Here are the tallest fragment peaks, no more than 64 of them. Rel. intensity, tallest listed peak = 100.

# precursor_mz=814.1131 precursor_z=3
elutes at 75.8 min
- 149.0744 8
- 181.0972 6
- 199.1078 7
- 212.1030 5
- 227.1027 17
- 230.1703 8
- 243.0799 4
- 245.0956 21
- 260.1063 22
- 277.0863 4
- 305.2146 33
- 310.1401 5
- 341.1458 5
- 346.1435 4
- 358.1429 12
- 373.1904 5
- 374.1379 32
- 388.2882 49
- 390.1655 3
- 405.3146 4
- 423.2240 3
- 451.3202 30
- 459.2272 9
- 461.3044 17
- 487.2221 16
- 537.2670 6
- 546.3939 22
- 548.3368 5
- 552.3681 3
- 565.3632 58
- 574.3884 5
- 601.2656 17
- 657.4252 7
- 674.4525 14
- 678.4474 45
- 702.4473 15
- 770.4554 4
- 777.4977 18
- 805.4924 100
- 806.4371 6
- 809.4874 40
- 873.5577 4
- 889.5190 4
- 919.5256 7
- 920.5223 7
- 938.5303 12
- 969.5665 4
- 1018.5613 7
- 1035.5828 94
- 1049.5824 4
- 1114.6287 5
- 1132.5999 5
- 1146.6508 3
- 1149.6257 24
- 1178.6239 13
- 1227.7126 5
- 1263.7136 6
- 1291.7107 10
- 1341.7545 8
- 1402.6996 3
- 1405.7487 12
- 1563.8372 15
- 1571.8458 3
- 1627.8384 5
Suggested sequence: MQLK[TMTpro]PM[Oxidation]EINPEMLNK[TMTpro]
Confidence in the match: very likely
Other possibilities: MQLK[TMTpro]P[Oxidation]MEINPEMLNK[TMTpro] [long shot]
Mods: a TMTpro tag on K4, oxidation on M6 and a TMTpro tag on K15
Chemical formula: C94[13C]14H184N22[15N]4O30S3
Monoisotopic mass: 2439.3185 Da
Precursor mass error: -0.4 ppm
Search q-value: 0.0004
Source protein: Ubiquitin carboxyl-terminal hydrolase isozyme L1 (Uchl1, Q00981)
Protein positions: 1-15
Species: Rattus norvegicus
Assigned peaks, assuming the first:
451.32: y1
565.36: y2
678.45: y3
809.49: y4
938.53: y5
1035.58: y6
1149.63: y7
260.11: b2
373.19: b3
805.49: b4
1049.58: b6
1178.62: b7
1291.71: b8
1405.75: b9
548.34: y2-NH3
920.52: y5-H2O
1018.56: y6-NH3
1132.60: y7-NH3
1571.85: y11-CH4SO
243.08: b2-NH3
1114.63: b7-CH4SO
1227.71: b8-CH4SO
1341.75: b9-CH4SO
777.50: a4
1263.71: a8
199.11: PE-CO internal
212.10: NP internal
227.10: PE internal
245.10: PM[Oxidation] internal
277.09: M[Oxidation]E internal
341.15: NPE internal
358.14: PEM internal
374.14: PM[Oxidation]E internal
487.22: PM[Oxidation]EI internal
546.39: LK[TMTpro] internal
601.27: PM[Oxidation]EIN internal
674.45: QLK[TMTpro] internal
806.44: K[TMTpro]PM[Oxidation]E internal
305.21: cleaved tag

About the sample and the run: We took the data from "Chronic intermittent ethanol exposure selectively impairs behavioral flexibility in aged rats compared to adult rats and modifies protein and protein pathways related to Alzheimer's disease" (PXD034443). The sample was prepared from Rattus norvegicus. Conditions of this sample: material: hippocampus; time: young adult (8 weeks old at start); tmt mix: ethanol gavage and water gavage rats; fraction: 3. Digestion protease: trypsin. Measured on Q Exactive HF.